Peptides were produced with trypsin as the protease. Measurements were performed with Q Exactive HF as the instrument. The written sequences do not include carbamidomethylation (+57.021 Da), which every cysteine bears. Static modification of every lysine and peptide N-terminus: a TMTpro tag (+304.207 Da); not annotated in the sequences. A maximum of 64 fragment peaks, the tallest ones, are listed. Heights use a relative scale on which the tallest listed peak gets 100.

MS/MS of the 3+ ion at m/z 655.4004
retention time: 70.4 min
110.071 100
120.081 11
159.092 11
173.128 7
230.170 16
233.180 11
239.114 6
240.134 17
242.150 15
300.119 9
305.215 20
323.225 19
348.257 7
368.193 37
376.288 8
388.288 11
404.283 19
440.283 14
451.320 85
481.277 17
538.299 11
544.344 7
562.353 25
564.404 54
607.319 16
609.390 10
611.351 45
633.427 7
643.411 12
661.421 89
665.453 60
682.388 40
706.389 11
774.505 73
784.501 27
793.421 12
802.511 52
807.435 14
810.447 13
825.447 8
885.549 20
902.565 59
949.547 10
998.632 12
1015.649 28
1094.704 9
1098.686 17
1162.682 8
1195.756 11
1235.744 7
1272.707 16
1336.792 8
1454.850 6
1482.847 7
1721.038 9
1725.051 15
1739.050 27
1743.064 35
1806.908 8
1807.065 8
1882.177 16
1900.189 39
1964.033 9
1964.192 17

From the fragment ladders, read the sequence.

Precursor: m/z 655.4004; charge: 3+; neutral mass: 1963.179 Da.

y ladder from the C-terminus, baseline water + proton = 19.018:
y1 451.320: +432.302 = K(+304.21)
y2 564.404: +113.084 = L/I
y3 665.453: +101.049 = T
y4 802.511: +137.058 = H
y5 949.547: +147.036 = M(+15.99)
From the final y ion to the whole peptide (MH+): 1014.64 = a stretch of undetermined residues

Beginning at a proton (1.007), read the b ions from the N-terminus:
b1 404.283: +403.276 = V with the terminal +304.21
b3 562.353: +158.070 = a gap, perhaps A + S, or G + T
b4 661.421: +99.068 = V
b5 774.505: +113.084 = L/I
b6 902.565: +128.060 = Q
b7 1015.649: +113.084 = L/I
b8 1162.682: +147.033 = M(+15.99)

The steps fix V{158.070}VLQLM[Oxidation]HTLK, where a mass stands for residues that they leave open. Read L as L or I.

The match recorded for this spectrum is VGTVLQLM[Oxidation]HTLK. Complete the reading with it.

158.070: GT, 158.069 by calculation
The peptide's calculated mass is 1963.179 Da.

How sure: 0.99
Matched peaks: 110.071 H immonium; 239.114 int(HT); 242.150 int(LQ); 305.215 intact tag; 376.288 a1; 404.283 b1; 451.320 y1; 544.344 b3-H2O; 562.353 b3; 564.404 y2; 633.427 a4; 643.411 b4-H2O; 661.421 b4; 665.453 y3; 774.505 b5; 784.501 y4-H2O; 802.511 y4; 885.549 y5-CH4SO; 902.565 b6; 949.547 y5; 998.632 y6-CH4SO; 1015.649 b7; 1098.686 b8-CH4SO; 1162.682 b8; 1235.744 b9-CH4SO; 1336.792 b10-CH4SO; 1964.192 p